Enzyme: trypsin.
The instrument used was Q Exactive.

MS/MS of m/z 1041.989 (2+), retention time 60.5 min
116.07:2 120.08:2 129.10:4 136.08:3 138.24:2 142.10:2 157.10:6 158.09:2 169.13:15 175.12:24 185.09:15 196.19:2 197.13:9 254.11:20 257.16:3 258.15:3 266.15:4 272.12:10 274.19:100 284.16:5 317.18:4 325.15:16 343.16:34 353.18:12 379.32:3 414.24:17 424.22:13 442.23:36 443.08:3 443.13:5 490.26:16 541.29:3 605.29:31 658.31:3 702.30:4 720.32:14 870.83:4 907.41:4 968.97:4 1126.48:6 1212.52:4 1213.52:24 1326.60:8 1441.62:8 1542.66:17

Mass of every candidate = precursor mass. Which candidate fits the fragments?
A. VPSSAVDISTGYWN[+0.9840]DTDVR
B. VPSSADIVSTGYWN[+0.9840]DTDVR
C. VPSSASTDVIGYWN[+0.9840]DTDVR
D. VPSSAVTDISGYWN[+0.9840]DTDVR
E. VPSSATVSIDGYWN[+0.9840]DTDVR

Best fit: D
Series b and y, matched ions: 11 for A, 9 for B, 9 for C, 14 for D and 10 for E.

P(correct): 99%
Peak labels: immonium Y = 136.08, int PS-CO = 157.10, y1-NH3 = 158.09, a2 = 169.13, y1 = 175.12, int PS = 185.09, b2 = 197.13, int PSS-H2O = 254.11, y2-NH3 = 257.16, int SAV = 258.15, b3-H2O = 266.15, int PSS = 272.12, y2 = 274.19, b3 = 284.16, int PSSA = 343.16, b4-H2O = 353.18, a5 = 414.24, b5-H2O = 424.22, b5 = 442.23, y4 = 490.26, b6 = 541.29, y5 = 605.29, y6-H2O = 702.30, y6 = 720.32, y9 = 1126.48, y10 = 1213.52, y11 = 1326.60, y12 = 1441.62, y13 = 1542.66